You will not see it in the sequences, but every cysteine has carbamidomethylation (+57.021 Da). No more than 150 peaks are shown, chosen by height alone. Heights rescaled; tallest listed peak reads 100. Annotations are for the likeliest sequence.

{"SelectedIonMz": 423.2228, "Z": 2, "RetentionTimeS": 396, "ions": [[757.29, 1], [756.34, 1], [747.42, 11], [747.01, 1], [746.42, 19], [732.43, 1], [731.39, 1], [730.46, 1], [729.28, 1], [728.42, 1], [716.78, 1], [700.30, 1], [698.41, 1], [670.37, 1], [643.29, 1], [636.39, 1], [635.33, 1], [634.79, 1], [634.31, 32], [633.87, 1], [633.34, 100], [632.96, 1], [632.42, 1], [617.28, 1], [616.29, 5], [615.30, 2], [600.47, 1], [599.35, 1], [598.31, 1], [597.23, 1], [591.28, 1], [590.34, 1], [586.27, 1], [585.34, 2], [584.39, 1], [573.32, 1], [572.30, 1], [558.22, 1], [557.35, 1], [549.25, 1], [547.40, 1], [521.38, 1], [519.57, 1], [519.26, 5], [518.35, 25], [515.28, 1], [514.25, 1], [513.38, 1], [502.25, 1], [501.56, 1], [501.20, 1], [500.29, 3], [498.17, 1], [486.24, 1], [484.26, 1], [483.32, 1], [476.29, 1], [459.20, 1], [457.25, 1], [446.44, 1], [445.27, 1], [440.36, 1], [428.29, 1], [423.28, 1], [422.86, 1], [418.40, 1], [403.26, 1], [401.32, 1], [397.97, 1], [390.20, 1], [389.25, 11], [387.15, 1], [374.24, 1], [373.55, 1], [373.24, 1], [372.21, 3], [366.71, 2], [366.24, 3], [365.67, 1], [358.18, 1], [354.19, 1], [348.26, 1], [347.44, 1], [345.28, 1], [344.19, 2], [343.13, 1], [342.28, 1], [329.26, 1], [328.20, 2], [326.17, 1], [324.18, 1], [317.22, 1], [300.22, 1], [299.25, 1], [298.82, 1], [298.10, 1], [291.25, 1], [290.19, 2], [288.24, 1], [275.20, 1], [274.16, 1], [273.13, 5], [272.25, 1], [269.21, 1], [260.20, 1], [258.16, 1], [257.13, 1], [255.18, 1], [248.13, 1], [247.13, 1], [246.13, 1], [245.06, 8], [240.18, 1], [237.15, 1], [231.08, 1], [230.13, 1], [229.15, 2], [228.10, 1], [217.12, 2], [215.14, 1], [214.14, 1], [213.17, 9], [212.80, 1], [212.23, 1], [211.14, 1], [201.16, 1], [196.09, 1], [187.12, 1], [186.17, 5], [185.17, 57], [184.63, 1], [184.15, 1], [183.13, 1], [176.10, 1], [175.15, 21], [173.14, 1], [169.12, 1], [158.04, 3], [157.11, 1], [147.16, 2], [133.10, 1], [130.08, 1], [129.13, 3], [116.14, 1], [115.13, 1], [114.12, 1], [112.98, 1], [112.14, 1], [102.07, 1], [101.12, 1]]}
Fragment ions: y(1)+ +R 175.15, y(2)+ +D 290.19, y(3)+ +V 389.25, y(4)+ +E 518.35, y(5)+ +D 633.34, y(6)+ +I 746.42, b(2)+ +VI 213.17, y(1)-NH3+ 158.04, y(2)-NH3+ 273.13, y(3)-NH3+ 372.21, y(4)-H2O+ 500.29, y(5)-NH3+ 616.29, a(2)+ 185.17, y(3)-NH3+ 13C 373.24, y(3)+ 13C 390.20, y(4)-H2O+ 13C 501.20, y(4)+ 13C 519.26, y(5)-NH3+ 13C 617.28
Peptide: VIDEVDR
Reliability: 99%
Mods: none; Molecular formula: C35H60N10O14; Calculated monoisotopic mass: 844.4290 Da; Error: +2.4 ppm; Backbone bonds with an ion: 6 of 6; Species: Nitrosopumilus maritimus; Observed mass: 844.431 Da; Stretches of unproven order: none

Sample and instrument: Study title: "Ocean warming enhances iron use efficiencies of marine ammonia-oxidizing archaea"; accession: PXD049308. Taxonomy: Nitrosopumilus maritimus SCM1. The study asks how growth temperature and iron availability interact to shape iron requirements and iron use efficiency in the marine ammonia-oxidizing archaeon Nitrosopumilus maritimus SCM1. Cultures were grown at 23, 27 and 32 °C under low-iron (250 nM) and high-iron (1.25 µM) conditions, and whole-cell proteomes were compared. Experimental condition: strain: SCM1; material: whole cells; medium: trace metal clean medium with 1 mM ammonia. Proteolysis was carried out with trypsin. Note that the instrument was Orbitrap Fusion. Low-resolution MS/MS; allow 0.5 m/z on fragment masses.